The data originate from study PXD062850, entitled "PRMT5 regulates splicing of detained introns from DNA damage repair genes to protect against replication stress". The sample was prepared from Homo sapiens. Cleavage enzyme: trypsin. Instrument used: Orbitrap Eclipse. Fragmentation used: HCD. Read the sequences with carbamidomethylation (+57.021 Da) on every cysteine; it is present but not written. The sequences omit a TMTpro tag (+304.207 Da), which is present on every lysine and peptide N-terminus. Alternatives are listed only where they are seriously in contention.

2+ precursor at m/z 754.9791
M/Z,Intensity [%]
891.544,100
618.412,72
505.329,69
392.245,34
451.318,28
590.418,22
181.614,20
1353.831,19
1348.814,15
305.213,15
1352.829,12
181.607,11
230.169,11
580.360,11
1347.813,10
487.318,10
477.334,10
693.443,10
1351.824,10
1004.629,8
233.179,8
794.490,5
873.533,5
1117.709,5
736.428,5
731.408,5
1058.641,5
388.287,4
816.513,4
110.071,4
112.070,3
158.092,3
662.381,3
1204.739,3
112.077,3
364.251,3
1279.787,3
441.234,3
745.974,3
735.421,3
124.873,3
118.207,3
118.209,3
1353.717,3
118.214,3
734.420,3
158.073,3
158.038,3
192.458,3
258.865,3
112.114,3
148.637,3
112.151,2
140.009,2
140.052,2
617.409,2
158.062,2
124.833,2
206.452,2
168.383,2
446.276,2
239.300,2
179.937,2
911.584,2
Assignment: SLIPTLEK
Conf.: high
Alternatives: SLLPTLEK - very low
Mods: only the fixed ones
Chemical formula: C57[13C]14H123N11[15N]4O19
Calculated monoisotopic mass: 1507.9471 Da
Error: -2.3 ppm
Matched intensity: 67%
Measured neutral mass: 1507.944 Da
Assignments for the first candidate: 305.213 whole tag; 364.251 a1; 392.245 b1; 441.234 internal PTLE; 446.276 y5++; 451.318 y1; 477.334 a2; 487.318 b2-H2O; 505.329 b2; 580.360 y2; 590.418 a3; 618.412 b3; 693.443 y3; 745.974 prec-H2O++; 794.490 y4; 816.513 b5; 873.533 y5-H2O; 891.544 y5; 911.584 b6-H2O; 1004.629 y6; 1058.641 b7; 1117.709 y7